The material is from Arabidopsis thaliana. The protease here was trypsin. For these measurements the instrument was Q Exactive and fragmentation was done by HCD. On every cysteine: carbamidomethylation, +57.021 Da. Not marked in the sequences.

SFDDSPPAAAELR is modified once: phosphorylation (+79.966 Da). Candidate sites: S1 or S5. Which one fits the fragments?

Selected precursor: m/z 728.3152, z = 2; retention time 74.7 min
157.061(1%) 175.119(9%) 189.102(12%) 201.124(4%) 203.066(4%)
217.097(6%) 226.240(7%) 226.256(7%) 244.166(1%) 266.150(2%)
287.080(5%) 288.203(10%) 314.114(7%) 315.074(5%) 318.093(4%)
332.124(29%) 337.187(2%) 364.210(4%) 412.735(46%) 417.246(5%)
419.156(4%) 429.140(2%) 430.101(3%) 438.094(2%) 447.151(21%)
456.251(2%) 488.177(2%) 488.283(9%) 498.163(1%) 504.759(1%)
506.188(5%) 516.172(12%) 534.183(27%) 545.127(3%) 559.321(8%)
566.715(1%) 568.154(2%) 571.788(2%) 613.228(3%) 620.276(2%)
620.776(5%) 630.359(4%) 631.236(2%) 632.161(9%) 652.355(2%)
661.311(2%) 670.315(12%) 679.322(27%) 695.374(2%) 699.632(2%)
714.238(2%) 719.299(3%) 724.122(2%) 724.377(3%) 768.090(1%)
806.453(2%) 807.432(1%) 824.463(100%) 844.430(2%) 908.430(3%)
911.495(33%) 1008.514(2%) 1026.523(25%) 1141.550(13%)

S(+79.97)FDDSPPAAAELR, with S1 as the site. The ions y(9) at 911.495, y(10) at 1026.523 and y(11) at 1141.550 fit S1 and not S5.

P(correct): 0.99
Fragment annotation: 175.12 -> y(1), 203.07 -> internal DS, 217.10 -> b(2)-H3PO4, 266.15 -> internal PPA, 287.08 -> a(2), 288.20 -> y(2), 315.07 -> b(2), 318.09 -> internal DDS, 332.12 -> b(3)-H3PO4, 337.19 -> internal PPAA, 364.21 -> y(7)++, 412.74 -> y(8)++, 417.25 -> y(3), 430.10 -> b(3), 447.15 -> b(4)-H3PO4, 456.25 -> y(9)++, 488.28 -> y(4), 504.76 -> y(10)-H2O++, 534.18 -> b(5)-H3PO4, 545.13 -> b(4), 559.32 -> y(5), 630.36 -> y(6), 631.24 -> b(6)-H3PO4, 632.16 -> b(5), 679.32 -> p-H3PO4++, 806.45 -> y(8)-H2O, 807.43 -> y(8)-NH3, 824.46 -> y(8), 911.50 -> y(9), 1008.51 -> y(10)-H2O, 1026.52 -> y(10), 1141.55 -> y(11)